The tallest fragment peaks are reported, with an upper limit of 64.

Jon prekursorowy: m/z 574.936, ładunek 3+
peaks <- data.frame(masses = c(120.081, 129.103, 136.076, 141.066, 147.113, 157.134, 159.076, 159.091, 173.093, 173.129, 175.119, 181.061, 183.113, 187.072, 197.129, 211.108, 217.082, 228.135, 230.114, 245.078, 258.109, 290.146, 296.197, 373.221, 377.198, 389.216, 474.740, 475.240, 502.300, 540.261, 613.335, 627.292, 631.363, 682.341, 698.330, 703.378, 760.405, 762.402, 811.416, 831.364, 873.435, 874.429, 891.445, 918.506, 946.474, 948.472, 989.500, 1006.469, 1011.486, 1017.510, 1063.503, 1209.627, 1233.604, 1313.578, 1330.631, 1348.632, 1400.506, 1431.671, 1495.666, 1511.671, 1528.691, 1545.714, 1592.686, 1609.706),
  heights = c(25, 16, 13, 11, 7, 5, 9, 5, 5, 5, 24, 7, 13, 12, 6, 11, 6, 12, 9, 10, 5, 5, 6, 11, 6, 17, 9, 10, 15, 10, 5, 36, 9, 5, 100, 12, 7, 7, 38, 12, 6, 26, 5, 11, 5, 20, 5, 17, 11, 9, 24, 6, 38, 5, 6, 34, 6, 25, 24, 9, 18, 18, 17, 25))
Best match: LNM[Oxidation]DGLDHIASYMAR
Conf.: confident
PTMs: oxidation on M3; Elemental formula: C72H115N21O24S2; Calculated monoisotopic mass: 1721.7865 Da; Bond coverage: 12 of 14; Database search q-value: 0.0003; Observed mass: 1721.786 Da; Residues whose order the peaks leave open: G5-L6, M13-A14
Identified fragments: 136.076 (immonium Y), 141.066 (internal AS-H2O), 159.076 (internal AS), 175.119 (y1), 211.108 (b2-NH3), 228.135 (b2), 377.198 (y3), 474.740 (y8++), 475.240 (y8++ isotope), 540.261 (y4), 627.292 (y5), 698.330 (y6), 811.416 (y7), 948.472 (y8), 1063.503 (y9), 1233.604 (y11), 1330.631 (y12-H2O), 1348.632 (y12), 1431.671 (y13-CH4SO), 1495.666 (y13), 1545.714 (y14-CH4SO), 1592.686 (y14-NH3), 1609.706 (y14)

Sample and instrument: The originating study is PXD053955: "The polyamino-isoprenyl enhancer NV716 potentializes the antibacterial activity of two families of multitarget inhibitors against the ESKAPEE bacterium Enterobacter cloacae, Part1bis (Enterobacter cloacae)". The specimen is from Enterobacter cloacae. The proteins were cleaved with trypsin. Source instrument: Q Exactive Plus. Where isotope peaks gave a fragment's charge, it was converted to its singly charged m/z.